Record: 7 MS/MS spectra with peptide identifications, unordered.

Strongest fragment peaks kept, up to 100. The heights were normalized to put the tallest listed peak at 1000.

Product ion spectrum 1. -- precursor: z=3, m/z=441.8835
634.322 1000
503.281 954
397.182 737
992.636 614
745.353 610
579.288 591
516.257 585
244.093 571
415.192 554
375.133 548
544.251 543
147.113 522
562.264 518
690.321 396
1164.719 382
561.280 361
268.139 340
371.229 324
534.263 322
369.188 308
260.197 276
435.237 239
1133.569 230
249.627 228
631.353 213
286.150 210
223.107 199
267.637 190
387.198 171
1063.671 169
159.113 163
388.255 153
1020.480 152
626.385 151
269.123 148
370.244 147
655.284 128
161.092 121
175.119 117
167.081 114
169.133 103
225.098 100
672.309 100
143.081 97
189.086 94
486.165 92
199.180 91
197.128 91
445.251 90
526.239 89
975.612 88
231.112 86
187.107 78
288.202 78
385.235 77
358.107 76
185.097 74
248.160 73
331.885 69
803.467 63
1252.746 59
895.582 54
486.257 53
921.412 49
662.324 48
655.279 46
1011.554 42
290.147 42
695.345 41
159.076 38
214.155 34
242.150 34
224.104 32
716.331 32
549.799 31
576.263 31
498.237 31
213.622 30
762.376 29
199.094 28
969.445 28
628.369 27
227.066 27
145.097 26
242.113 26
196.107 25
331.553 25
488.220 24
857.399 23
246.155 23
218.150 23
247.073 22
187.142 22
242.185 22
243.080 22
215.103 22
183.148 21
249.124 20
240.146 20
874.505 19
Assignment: EREFQMDQIK
Estimated confidence: 99%
Residues whose order the peaks leave open: E1-R2
Annotated peaks: 147.113 [y1]; 260.197 [y2]; 388.255 [y3]; 503.281 [y4]; 634.322 [y5]; 762.376 [y6]; 286.150 [b2]; 415.192 [b3]; 562.264 [b4]; 690.321 [b5]; 242.185 [y2-H2O]; 370.244 [y3-H2O]; 371.229 [y3-NH3]; 486.257 [y4-NH3]; 745.353 [y6-NH3]; 1020.480 [y8-H2O]; 268.139 [b2-H2O]; 269.123 [b2-NH3]; 397.182 [b3-H2O]; 199.094 [b3-H2O^2]; 544.251 [b4-H2O]; 672.309 [b5-H2O]; 387.198 [a3]; 534.263 [a4]; 662.324 [parent^2]; 214.155 [QI-CO internal]; 242.150 [QI internal]; 244.093 [DQ internal]; 247.073 [MD internal]; 375.133 [QMD internal]; 488.220 [MDQI internal]; 561.280 [REFQ internal]

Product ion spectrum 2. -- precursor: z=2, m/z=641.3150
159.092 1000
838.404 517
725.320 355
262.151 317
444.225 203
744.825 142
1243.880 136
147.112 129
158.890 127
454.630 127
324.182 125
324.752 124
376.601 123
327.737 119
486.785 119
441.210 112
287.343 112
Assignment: SGLWINSFDSR
Estimated confidence: 90%
Residues whose order the peaks leave open: S1-W4, N6-D9, S10-R11
Annotated peaks: 262.151 [y2]; 725.320 [y6]; 838.404 [y7]; 444.225 [b4]; 159.092 [imm W]

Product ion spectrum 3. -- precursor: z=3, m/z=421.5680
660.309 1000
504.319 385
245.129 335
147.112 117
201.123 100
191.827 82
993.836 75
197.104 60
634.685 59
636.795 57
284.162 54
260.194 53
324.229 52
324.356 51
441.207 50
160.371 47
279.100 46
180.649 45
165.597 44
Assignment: GRFSPDVPFIK
Estimated confidence: 90%
Residues whose order the peaks leave open: G1-D6, P8-F9
Annotated peaks: 147.112 [y1]; 260.194 [y2]; 504.319 [y4]; 660.309 [b6]; 197.104 [b2-NH3]; 245.129 [PF internal]

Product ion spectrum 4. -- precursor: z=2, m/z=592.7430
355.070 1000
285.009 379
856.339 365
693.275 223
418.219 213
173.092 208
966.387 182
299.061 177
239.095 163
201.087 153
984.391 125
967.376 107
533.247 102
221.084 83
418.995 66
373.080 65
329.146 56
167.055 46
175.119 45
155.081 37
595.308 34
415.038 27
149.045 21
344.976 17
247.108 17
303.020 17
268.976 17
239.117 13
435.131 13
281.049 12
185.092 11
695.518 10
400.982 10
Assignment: AEQYC[Carbamidomethyl]DGWR
Estimated confidence: 99%
Residues whose order the peaks leave open: A1-E2, G7-W8
Annotated peaks: 175.119 [y1]; 418.219 [y3]; 533.247 [y4]; 693.275 [y5]; 856.339 [y6]; 984.391 [y7]; 201.087 [b2]; 329.146 [b3]; 966.387 [y7-H2O]; 967.376 [y7-NH3]; 173.092 [a2]

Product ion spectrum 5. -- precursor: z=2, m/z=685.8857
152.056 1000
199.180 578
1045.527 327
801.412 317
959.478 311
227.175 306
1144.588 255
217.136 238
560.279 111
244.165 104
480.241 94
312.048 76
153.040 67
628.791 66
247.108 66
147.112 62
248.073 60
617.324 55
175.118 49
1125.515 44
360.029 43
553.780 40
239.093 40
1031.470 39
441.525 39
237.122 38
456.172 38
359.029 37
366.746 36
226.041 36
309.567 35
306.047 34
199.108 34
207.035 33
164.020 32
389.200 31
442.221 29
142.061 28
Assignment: IIVSNNINQVEK
Estimated confidence: 90%
Residues whose order the peaks leave open: S4-I7, N8-E11
Annotated peaks: 147.112 [y1]; 617.324 [y5]; 1045.527 [y9]; 1144.588 [y10]; 227.175 [b2]; 199.180 [a2]

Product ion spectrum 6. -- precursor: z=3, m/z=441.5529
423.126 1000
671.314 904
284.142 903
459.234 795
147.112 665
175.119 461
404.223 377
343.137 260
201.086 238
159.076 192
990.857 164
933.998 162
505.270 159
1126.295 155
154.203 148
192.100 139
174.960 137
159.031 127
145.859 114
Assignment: SRGASPDFTQTR
Estimated confidence: 90%
Residues whose order the peaks leave open: S1-S5, P6-D7, Q10-T11
Annotated peaks: 175.119 [y1]; 404.223 [y3]; 505.270 [y4]; 459.234 [b5]; 671.314 [b7]

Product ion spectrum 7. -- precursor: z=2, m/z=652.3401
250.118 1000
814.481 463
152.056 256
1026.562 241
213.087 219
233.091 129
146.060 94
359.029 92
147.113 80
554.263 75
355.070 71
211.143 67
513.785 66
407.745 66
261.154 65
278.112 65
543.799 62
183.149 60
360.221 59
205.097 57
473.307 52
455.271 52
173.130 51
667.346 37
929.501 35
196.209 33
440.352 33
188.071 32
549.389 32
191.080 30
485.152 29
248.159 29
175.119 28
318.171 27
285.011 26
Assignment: NYPDPMLIVNK
Estimated confidence: 99%
Residues whose order the peaks leave open: N1-Y2, P5-L7
Annotated peaks: 147.113 [y1]; 261.154 [y2]; 360.221 [y3]; 473.307 [y4]; 814.481 [y7]; 407.745 [y7^2]; 929.501 [y8]; 1026.562 [y9]; 513.785 [y9^2]; 278.112 [b2]; 250.118 [a2]; 213.087 [PD internal]; 554.263 [PDPML internal]; 667.346 [PDPMLI internal]

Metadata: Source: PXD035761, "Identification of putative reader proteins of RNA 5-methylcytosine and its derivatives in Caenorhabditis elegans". The sample was prepared from Caenorhabditis elegans. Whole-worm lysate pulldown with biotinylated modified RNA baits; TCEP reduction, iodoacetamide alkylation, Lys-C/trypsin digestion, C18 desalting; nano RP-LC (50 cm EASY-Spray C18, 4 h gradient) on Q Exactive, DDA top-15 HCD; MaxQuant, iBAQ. Proteins were subjected to digestion with trypsin. Tandem mass spectra were obtained on Q Exactive. Fragment m/z values are singly charged equivalents where a charge could be assigned, and as recorded otherwise.